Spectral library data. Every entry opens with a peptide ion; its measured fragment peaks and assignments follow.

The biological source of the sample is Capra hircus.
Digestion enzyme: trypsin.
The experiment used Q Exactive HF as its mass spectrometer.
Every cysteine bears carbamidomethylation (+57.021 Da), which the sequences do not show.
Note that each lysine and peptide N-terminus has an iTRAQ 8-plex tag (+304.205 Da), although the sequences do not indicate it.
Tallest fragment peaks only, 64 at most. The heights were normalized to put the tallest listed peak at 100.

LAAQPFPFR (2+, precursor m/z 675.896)
101.071 / 12 "Q immonium"
102.055 / 6
110.071 / 15
112.087 / 10 "R-NH3 immonium"
129.102 / 6
136.076 / 9
139.087 / 7
141.093 / 11
143.103 / 13
145.100 / 9
147.109 / 21
149.118 / 7
158.093 / 11 "y1-NH3"
159.104 / 11
163.112 / 9
170.949 / 6
175.119 / 32 "y1"
201.123 / 11
201.182 / 34
203.184 / 23
205.191 / 11
217.133 / 22
219.194 / 18
221.194 / 14
227.422 / 7
245.129 / 15
259.095 / 8
262.153 / 8
263.139 / 14
271.142 / 6
305.209 / 11 "intact tag"
315.167 / 7
359.211 / 10
388.246 / 9
390.297 / 6 "a1"
402.214 / 46 "y3-NH3"
406.260 / 10
418.293 / 26 "b1"
419.240 / 13 "y3"
420.239 / 14
451.316 / 15
487.310 / 8
489.328 / 20 "b2"
505.325 / 19
533.323 / 9
560.368 / 20 "b3"
566.329 / 6
646.342 / 11 "y5-NH3"
663.363 / 30 "y5"
688.424 / 20 "b4"
733.398 / 9
792.430 / 7
846.485 / 10
862.456 / 8 "y7"
899.536 / 6
933.490 / 50 "y8"
945.546 / 11
1046.586 / 100
1128.636 / 6
1132.605 / 11
1204.694 / 19
1208.695 / 20
1209.676 / 6
1210.697 / 10
Match probability: 98%

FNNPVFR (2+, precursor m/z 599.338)
102.055 / 11
110.071 / 33
141.093 / 10
143.108 / 10
145.100 / 17
147.109 / 17
157.133 / 22
158.093 / 18 "y1-NH3"
163.112 / 16
169.134 / 15
173.092 / 47
175.119 / 82 "y1"
185.130 / 35
190.097 / 8
197.129 / 31
201.088 / 32
201.182 / 30
203.184 / 21
205.191 / 9
211.146 / 8
215.140 / 24
219.191 / 11
221.195 / 14
227.426 / 8
241.154 / 9
262.120 / 9
268.165 / 33
269.151 / 9
284.125 / 14
286.176 / 50
296.162 / 10
299.652 / 14
305.161 / 26 "y2-NH3"
305.203 / 9
308.161 / 16 "y5-NH3²⁺"
314.174 / 35
322.187 / 11 "y2"
326.172 / 24
339.202 / 10
340.684 / 10
355.162 / 12
357.214 / 17
373.170 / 13
397.210 / 28
415.219 / 14
424.292 / 8 "a1"
451.313 / 9
452.279 / 20 "b1"
501.283 / 21 "y4-NH3"
518.310 / 41 "y4"
566.321 / 24 "b2"
615.324 / 15 "y5-NH3"
632.353 / 16 "y5"
680.361 / 64 "b3"
698.396 / 10
746.393 / 24 "y6"
777.426 / 9 "b4"
876.470 / 12
893.463 / 100
979.467 / 8
1049.559 / 9
1051.553 / 21
1055.557 / 32
1057.572 / 22
Match probability: 99%

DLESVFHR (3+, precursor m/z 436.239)
102.055 / 36 "E immonium"
110.062 / 1
110.071 / 30 "H immonium"
112.087 / 3 "R-NH3 immonium"
130.050 / 1
138.066 / 1
141.092 / 1
145.100 / 2
147.109 / 3
149.116 / 1
153.108 / 28
155.092 / 2
156.077 / 2
156.593 / 3 "y2²⁺"
157.108 / 2 "y1-H2O"
158.092 / 6 "y1-NH3"
159.114 / 10 "int(SV-CO)"
166.061 / 3
171.077 / 2
175.119 / 34 "y1"
180.088 / 2
187.107 / 2 "int(SV)"
199.071 / 2
201.123 / 2
201.182 / 3
203.184 / 3
215.140 / 1 "int(LE-CO)"
219.149 / 1
219.193 / 2
230.127 / 3 "y3²⁺"
234.134 / 1
243.133 / 1 "int(LE)"
252.146 / 7
257.139 / 3 "int(FH-CO)"
268.108 / 3
277.141 / 3
278.124 / 3
285.134 / 12 "int(FH)"
295.151 / 11 "y2-NH3"
302.163 / 1
305.209 / 1
312.178 / 16 "y2"
322.235 / 3
348.249 / 1
384.206 / 1 "int(VFH)"
399.213 / 2
419.232 / 6
420.235 / 100 "b1"
442.217 / 6 "y3-NH3"
443.238 / 2
459.246 / 29 "y3"
505.323 / 7 "a2"
533.319 / 17 "b2"
558.313 / 8 "y4"
628.327 / 3 "y5-NH3"
634.367 / 2 "a3"
645.347 / 22 "y5"
662.364 / 10 "b3"
721.388 / 2
731.382 / 4 "b4-H2O"
749.402 / 3 "b4"
756.383 / 4 "y6-H2O"
757.372 / 2 "y6-NH3"
774.390 / 6 "y6"
Match probability: 99%